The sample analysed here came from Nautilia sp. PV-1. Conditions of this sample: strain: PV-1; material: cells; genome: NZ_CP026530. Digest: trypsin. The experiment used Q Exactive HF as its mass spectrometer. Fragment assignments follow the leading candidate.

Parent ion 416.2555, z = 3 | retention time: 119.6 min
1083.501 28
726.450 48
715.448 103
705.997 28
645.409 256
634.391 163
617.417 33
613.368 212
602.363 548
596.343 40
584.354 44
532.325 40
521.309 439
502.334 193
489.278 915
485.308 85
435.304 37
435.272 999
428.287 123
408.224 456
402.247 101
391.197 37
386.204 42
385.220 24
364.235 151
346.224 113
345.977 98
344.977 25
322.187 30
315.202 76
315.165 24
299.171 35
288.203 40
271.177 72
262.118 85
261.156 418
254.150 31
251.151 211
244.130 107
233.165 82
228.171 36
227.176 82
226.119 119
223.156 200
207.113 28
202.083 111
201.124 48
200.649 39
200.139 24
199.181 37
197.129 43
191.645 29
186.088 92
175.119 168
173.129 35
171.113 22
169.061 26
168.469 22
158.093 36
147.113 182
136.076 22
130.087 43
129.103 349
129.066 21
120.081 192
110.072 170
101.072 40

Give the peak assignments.
y1 175.119, y2 288.203, y3 402.247, y4 489.278, y5 602.363, y6 715.448, b2 251.151, b3 364.235, b4 435.272, b5 532.325, b6 645.409, y1-NH3 158.093, y2-NH3 271.177, y3-NH3 385.220, y5-H2O 584.354, b3-H2O 346.224, a2 223.156, a6 617.417, int(IS-CO) 173.129, int(IL-CO) 199.181, int(IS) 201.124, int(SN) 202.083, int(IL) 227.176, int(ISN) 315.165, immonium H 110.072

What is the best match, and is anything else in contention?
HILAPLISNLR
How sure: 0.90

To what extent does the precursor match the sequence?
The error is -8.9 ppm, given a calculated m/z of 416.2592.

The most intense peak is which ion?
At m/z 435.272 the ion is b4, which denotes the first 4 residues (HILA), charge 1+.

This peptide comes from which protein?
Ferrochelatase (hemH, B9L8Z5, Nautilia profundicola), residues 39 to 49.